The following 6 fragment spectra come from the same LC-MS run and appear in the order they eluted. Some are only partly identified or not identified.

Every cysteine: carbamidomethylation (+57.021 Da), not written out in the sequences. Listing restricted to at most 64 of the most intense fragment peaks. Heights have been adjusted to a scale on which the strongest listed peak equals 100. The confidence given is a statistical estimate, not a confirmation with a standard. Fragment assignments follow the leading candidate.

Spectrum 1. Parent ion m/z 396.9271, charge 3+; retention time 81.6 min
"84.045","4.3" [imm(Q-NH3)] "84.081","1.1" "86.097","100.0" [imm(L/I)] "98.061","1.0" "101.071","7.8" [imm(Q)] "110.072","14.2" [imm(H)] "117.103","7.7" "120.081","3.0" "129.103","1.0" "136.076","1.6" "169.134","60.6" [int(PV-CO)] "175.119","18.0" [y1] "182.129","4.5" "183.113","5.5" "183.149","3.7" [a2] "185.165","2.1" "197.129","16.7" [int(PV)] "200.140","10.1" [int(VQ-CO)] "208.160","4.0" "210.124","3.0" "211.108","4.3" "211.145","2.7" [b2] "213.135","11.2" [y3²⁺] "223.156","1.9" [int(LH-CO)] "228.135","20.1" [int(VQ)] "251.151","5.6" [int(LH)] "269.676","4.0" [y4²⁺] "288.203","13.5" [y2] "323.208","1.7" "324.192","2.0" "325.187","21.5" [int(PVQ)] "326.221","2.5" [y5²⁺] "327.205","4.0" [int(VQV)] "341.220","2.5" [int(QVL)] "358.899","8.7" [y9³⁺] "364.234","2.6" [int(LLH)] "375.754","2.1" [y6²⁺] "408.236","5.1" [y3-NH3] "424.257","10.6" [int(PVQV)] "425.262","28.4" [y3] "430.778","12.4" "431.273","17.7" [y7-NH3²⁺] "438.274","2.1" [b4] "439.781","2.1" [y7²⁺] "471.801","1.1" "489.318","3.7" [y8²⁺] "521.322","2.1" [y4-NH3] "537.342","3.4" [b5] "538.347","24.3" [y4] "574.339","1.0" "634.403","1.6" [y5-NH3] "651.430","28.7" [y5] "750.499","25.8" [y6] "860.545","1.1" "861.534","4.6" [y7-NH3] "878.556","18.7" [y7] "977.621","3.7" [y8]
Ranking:
* IPVQVLLHLR picked at isotope +1 (0.99)
PTMs: none
Formula: C56H98N16O12
Theoretical neutral mass: 1186.7550 Da
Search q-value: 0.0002

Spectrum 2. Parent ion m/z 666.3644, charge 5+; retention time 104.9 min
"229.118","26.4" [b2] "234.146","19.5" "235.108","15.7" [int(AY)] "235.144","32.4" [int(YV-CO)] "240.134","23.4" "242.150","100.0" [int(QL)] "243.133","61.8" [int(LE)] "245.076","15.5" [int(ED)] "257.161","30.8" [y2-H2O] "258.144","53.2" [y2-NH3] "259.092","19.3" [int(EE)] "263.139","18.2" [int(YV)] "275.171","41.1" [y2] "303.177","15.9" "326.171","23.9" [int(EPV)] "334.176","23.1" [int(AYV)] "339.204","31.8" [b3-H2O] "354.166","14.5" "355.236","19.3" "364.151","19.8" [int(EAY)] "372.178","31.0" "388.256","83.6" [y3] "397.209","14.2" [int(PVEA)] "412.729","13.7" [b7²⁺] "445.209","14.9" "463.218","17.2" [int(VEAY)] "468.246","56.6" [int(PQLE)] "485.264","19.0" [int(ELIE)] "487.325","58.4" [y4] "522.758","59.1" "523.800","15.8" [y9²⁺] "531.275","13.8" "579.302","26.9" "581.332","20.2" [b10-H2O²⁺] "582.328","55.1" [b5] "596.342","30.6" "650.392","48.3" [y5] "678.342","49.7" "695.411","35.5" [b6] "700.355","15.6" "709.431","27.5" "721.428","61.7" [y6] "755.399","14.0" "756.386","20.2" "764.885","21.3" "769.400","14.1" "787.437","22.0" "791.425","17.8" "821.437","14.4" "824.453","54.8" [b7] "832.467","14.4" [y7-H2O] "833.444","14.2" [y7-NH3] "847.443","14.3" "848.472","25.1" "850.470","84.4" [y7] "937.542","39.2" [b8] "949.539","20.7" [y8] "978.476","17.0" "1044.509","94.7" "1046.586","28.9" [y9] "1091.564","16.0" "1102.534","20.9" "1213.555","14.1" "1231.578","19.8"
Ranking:
* DIKPQLELIEDEEKLKETEPVEAYVLQK picked at isotope +1 (0.90)
PTMs: none
Formula: C149H244N34O51
Theoretical neutral mass: 3325.7545 Da
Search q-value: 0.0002

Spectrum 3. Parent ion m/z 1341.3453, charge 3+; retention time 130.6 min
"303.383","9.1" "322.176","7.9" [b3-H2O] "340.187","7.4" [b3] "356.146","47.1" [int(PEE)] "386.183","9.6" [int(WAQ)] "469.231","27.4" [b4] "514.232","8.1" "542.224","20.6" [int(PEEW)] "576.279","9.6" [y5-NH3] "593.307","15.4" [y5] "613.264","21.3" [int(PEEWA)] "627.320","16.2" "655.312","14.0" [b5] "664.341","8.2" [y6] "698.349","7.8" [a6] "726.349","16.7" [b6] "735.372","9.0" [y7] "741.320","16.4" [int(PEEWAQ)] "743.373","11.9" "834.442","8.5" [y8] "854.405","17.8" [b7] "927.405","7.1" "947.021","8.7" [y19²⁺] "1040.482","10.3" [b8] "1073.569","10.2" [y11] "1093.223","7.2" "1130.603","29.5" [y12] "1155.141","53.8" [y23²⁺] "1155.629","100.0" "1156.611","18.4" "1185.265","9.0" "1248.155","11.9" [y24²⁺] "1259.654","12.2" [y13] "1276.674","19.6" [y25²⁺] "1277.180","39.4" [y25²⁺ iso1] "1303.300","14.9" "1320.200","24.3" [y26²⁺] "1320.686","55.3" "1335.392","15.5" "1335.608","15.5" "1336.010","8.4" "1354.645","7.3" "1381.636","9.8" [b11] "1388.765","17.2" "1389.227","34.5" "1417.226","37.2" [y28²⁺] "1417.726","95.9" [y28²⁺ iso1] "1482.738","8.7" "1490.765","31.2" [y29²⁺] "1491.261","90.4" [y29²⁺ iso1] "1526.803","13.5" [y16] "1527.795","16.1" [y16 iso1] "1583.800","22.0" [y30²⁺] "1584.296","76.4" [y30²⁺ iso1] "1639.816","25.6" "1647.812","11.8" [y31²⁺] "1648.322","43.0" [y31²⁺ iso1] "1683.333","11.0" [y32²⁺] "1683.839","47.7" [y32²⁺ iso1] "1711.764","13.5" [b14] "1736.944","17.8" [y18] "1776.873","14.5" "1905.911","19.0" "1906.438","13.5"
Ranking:
* LPEEWAQWFGHSGWPGYVRPLPAVEGPAAVAAPAYSR picked at isotope +2 (0.99)
PTMs: none
Formula: C190H267N49O49
Theoretical neutral mass: 4018.9907 Da
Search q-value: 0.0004

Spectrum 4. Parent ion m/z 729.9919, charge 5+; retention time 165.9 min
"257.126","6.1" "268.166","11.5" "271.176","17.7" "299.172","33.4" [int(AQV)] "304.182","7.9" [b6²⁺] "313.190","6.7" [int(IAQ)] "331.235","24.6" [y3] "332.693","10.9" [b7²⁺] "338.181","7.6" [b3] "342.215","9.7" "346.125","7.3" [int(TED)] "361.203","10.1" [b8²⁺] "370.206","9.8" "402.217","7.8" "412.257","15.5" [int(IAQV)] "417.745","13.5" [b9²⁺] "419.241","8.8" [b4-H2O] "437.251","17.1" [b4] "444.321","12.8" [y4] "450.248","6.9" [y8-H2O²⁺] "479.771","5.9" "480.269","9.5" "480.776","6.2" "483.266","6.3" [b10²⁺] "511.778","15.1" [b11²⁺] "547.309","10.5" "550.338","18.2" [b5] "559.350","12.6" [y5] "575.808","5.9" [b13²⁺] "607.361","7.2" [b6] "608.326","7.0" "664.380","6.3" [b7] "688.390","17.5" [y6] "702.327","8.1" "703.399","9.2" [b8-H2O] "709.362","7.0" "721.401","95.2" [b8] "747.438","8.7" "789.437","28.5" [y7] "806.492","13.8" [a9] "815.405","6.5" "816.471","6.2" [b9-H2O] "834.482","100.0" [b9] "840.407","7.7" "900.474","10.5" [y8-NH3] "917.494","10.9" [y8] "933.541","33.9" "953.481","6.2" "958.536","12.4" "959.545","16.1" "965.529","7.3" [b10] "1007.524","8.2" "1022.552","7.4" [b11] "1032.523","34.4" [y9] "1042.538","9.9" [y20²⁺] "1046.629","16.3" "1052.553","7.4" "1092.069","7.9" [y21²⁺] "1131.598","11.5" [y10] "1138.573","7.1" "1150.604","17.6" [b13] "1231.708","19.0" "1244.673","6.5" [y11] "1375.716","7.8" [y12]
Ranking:
* HVTVIGGGLMGAGIAQVAAATGHTVMLVDQTEDILAK picked at isotope +1 (0.95)
PTMs: none
Formula: C158H266N44O50S2
Theoretical neutral mass: 3643.9066 Da
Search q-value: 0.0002

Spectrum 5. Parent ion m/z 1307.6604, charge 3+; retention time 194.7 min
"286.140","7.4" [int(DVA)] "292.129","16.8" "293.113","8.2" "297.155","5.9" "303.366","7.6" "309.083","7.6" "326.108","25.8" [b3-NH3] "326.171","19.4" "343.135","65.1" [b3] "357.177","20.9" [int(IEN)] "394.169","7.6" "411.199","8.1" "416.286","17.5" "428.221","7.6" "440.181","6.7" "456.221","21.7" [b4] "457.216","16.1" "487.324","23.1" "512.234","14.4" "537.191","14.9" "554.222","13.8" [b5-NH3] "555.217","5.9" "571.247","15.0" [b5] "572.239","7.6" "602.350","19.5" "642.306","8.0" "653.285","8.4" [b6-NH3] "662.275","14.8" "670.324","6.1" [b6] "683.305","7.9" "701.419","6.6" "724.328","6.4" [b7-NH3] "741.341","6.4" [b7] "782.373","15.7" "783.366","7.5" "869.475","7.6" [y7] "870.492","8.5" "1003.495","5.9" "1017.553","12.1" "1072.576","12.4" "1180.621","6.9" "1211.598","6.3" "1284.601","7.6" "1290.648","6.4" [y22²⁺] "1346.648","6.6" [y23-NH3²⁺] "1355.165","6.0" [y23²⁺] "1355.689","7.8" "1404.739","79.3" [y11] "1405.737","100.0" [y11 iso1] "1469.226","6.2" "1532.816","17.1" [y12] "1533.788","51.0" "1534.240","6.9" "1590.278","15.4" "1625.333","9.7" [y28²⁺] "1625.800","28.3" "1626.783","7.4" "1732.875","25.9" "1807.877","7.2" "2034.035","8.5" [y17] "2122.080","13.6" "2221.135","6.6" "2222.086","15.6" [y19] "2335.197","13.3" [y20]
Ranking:
* NNNIDVAIENIENMLTSGN[Deamidated]ETVKPQYFGLTYLFR picked at isotope +2 (0.85)
PTMs: deamidation on N19
Formula: C174H268N44O57S
Theoretical neutral mass: 3917.9146 Da

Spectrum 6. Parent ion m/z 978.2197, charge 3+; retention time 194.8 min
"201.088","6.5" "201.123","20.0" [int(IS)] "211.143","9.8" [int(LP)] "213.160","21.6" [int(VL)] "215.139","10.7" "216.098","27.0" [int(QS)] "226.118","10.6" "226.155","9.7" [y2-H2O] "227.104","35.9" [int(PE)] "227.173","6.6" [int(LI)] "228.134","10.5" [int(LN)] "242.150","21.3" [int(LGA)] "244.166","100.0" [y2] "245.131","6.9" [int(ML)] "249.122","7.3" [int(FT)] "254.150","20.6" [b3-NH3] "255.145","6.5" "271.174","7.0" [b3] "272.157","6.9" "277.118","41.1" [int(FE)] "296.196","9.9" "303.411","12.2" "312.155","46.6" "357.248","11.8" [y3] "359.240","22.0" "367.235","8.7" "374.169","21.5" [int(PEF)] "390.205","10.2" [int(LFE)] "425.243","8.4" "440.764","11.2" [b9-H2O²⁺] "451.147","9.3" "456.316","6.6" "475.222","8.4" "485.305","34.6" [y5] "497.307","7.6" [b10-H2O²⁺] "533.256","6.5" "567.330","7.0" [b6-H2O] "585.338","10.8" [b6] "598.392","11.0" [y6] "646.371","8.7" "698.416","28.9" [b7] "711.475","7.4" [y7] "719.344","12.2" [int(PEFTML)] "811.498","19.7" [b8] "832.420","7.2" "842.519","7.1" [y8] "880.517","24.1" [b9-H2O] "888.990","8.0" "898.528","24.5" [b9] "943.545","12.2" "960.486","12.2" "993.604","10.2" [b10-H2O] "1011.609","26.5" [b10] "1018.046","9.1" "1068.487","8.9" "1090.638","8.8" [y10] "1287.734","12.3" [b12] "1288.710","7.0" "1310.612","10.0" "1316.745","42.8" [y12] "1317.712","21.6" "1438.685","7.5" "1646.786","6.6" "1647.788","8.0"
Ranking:
* KAAQSVLISLFELNTPEFTMLLGALPK picked at isotope +1 (0.75)
* KAAQSVLISLFELN[Deamidated]TPEFTMLLGALPK (0.20)
Deamidation and a 13C precursor both add about 1 Da.

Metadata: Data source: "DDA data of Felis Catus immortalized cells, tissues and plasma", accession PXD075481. Taxonomy: Felis catus. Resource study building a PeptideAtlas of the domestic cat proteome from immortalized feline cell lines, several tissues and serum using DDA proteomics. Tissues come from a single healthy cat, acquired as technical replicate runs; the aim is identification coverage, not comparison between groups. Sample conditions: material: brain tissue; health: healthy. Digestion: trypsin. Note that the data were acquired on Q Exactive HF with HCD fragmentation.